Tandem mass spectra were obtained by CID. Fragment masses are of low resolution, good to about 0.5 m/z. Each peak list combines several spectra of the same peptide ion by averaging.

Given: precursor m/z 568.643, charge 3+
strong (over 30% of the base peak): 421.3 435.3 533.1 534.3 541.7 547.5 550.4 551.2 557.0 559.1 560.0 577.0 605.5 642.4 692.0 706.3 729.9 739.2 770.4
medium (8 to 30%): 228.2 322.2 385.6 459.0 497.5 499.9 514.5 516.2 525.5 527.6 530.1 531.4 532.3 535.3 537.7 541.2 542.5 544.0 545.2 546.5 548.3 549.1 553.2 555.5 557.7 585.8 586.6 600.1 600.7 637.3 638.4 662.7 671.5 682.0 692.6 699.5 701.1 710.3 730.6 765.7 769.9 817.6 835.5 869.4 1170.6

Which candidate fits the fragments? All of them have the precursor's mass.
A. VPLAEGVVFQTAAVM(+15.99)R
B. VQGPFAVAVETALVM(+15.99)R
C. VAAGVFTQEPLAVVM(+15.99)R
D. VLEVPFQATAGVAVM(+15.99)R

Answer: B (VQGPFAVAVETALVM(+15.99)R). How many b and y ions does each candidate match? 4 for A, 15 for B, 4 for C and 3 for D.

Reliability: 0.99
Peak identities: 534.3 = y4, 550.4 = b11^2, 577.0 = b12-18^2, 421.3 = y3, 642.4 = b13^2, 706.3 = y6, 692.0 = b14^2, 770.4 = b8, 739.2 = y14^2, 605.5 = y5, 435.3 = b9^2, 585.8 = b12^2, 553.2 = y10^2, 699.5 = b7, 322.2 = y2, 765.7 = b15^2, 835.5 = y7, 869.4 = b9, 535.3 = y4 13C, 228.2 = b2, 710.3 = y13^2, 499.9 = b10^2, 1170.6 = b12